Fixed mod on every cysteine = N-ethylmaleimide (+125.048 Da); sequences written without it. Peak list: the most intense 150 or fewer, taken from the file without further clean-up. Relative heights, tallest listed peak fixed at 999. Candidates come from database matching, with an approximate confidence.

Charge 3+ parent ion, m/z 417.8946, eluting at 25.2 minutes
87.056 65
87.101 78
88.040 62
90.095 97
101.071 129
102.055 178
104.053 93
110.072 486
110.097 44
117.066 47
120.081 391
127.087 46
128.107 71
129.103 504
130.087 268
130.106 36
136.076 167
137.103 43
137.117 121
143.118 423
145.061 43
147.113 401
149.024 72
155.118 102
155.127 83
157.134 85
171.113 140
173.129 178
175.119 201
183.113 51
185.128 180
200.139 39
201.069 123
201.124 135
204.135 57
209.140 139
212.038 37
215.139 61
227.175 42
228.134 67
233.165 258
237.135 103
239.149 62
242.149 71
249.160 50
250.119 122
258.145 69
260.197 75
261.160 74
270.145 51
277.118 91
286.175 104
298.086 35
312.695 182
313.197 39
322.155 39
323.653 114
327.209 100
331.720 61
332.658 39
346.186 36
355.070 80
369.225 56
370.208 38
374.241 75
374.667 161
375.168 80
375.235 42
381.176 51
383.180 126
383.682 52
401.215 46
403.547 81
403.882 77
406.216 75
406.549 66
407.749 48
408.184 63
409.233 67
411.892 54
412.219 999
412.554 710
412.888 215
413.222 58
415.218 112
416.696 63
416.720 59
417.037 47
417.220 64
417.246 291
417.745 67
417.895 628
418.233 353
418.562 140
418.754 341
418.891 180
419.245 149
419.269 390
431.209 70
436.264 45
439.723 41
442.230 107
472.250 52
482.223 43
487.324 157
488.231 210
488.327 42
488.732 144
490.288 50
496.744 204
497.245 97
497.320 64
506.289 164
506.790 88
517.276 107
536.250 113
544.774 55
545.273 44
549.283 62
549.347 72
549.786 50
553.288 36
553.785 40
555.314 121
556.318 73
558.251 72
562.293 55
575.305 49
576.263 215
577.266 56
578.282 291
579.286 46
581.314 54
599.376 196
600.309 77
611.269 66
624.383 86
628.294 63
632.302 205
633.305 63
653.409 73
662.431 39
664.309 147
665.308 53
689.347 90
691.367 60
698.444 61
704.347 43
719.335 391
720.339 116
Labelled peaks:
* 147.113 = y(1)
* 374.241 = y(3)
* 487.324 = y(4)
* 624.383 = y(5)
* 312.695 = y(5)^2+
* 370.208 = y(6)^2+
* 562.293 = y(10)^2+
* 442.230 = b(4)
* 628.294 = b(6)
* 383.180 = b(7)^2+
* 439.723 = b(8)^2+
* 553.288 = b(10)^2+
* 129.103 = y(1)-18
* 130.087 = y(1)-17
* 258.145 = y(2)-17
* 611.269 = b(6)-17
* 374.667 = b(7)-17^2+
* 431.209 = b(8)-17^2+
* 544.774 = b(10)-17^2+
* 411.892 = precursor-18^3+
* 412.219 = precursor-17^3+
* 417.895 = precursor^3+
* 270.145 = int. TPA
* 88.040 = D immonium
* 101.071 = Q immonium
* 110.072 = H immonium
* 130.106 = y(1)-18 isotope
* 313.197 = y(5)^2+ isotope
* 375.168 = b(7)-17^2+ isotope
* 383.682 = b(7)^2+ isotope
* 412.554 = precursor-17^3+ isotope
* 412.888 = precursor-17^3+ 2nd isotope
* 413.222 = precursor-17^3+ 3rd isotope
* 418.233 = precursor^3+ isotope
* 488.327 = y(4) isotope
* 545.273 = b(10)-17^2+ isotope
* 553.785 = b(10)^2+ isotope
Suggested sequence: KDTPADHLVQK
How sure: confident
PTMs: none; Calculated monoisotopic mass: 1250.6619 Da; Mass error: +0.1 ppm; Share of listed intensity explained: 36%; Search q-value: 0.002; Protein match: Raskol, isoform I (raskol, X2JFL7); Protein positions: 55-65; Precursor neutral mass: 1250.662 Da; Stretches of unproven order: D2-P4, V9-Q10

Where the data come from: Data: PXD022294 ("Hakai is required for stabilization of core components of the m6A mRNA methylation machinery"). Origin (species): Drosophila melanogaster. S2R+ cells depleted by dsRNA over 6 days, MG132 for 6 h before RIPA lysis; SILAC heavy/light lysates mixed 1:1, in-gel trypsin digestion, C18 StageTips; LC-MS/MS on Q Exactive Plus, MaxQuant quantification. Experimental condition: strain: S2R+; material: cells; silac mix: Hakai knockdown (heavy) vs lacZ control knockdown (light), forward. For digestion, trypsin was used. Mass spectrometer: Q Exactive Plus. Fragmentation method: HCD.